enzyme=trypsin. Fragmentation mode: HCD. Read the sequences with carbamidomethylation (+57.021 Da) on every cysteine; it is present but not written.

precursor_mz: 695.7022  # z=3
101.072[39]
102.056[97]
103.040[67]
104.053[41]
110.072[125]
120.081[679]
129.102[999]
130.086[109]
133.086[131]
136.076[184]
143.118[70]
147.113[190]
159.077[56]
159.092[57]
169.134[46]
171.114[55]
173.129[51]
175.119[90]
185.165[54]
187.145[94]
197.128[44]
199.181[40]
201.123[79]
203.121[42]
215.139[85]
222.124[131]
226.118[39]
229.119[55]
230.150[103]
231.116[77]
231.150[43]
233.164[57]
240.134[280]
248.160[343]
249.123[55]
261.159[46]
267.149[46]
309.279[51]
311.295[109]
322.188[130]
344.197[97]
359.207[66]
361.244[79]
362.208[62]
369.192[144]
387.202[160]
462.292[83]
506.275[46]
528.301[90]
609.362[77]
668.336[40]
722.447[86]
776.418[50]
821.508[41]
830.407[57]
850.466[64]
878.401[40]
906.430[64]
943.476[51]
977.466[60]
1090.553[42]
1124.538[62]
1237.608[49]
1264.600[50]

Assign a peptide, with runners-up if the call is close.
* [-17.0265]-QKFFSEREASAVLFTITK	confident

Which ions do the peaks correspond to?
147.113 → y1
248.160 → y2
361.244 → y3
462.292 → y4
609.362 → y5
722.447 → y6
821.508 → y7
776.418 → y14^2
240.134 → b2
387.202 → b3
1264.600 → b11
129.102 → y1-18
130.086 → y1-17
230.150 → y2-18
222.124 → b2-18
369.192 → b3-18
359.207 → a3
143.118 → int(AV-28)
159.077 → int(AS)
171.114 → int(AV)
187.145 → int(TI-28)
197.128 → int(TI-18)
215.139 → int(TI)
233.164 → int(LF-28)
249.123 → int(FT)
261.159 → int(LF)
344.197 → int(LFT-18)
362.208 → int(LFT)
101.072 → imm. Q
102.056 → imm. E
120.081 → imm. F

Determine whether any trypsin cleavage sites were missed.
2 found, after K2 and R7.